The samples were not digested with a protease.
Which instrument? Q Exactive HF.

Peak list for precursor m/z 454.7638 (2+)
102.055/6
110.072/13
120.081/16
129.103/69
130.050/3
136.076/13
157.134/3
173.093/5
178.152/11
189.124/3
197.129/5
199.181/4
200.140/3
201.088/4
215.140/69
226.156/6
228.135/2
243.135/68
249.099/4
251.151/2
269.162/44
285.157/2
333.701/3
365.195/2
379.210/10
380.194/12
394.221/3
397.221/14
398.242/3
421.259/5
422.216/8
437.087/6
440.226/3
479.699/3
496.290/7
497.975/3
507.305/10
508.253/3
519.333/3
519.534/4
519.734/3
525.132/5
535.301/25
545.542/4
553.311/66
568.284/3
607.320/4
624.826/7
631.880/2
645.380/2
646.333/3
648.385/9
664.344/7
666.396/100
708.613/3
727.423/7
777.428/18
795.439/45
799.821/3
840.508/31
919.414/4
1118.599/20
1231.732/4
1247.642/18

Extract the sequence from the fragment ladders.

The precursor, m/z 454.7638 with charge state 2+, has neutral mass 907.513 Da.

Beginning at water plus a proton (19.018), read the y ions from the C-terminus:
y2 269.162: +250.144 = a gap (could be H + L/I, in either order)
y3 397.221: +128.059 = Q
y4 496.290: +99.069 = V
y5 553.311: +57.021 = G
y6 666.396: +113.085 = L/I
y7 795.439: +129.043 = E
From the end of the y ladder to the whole peptide (MH+): 113.08 = L/I

b series, reading in from the N-terminus, initial value a proton (1.007):
b2 243.135: +242.128 = a gap (could be E + L/I, or K + N, in either order)
b? 777.428: +534.293 = an unresolved gap
The gap from the last b ion to the whole peptide (MH+, less water) is 113.08, which corresponds to L/I

Given the precursor mass, the b ion at 777.428 and the y ion at 269.162 break bonds that are 137.06 apart: H

This spectrum was matched to IEIGVQHI, which has a computed mass of 907.513 Da. These steps cannot tell L from I.

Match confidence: firm, 99%
Peak labels: {"666.396": "y_6", "215.140": "a_2", "243.135": "b_2", "553.311": "y_5", "795.439": "y_7", "269.162": "y_2", "777.428": "b_7", "397.221": "y_3", "110.072": "Imm-H", "380.194": "y_3-NH3", "379.210": "y_3-H2O", "422.216": "GVQH internal", "496.290": "y_4", "102.055": "Imm-E", "200.140": "VQ-CO internal", "398.242": "IGVQ internal", "333.701": "y_6^2+", "251.151": "y_2-H2O", "285.157": "GVQ internal", "365.195": "VQH internal", "228.135": "VQ internal"}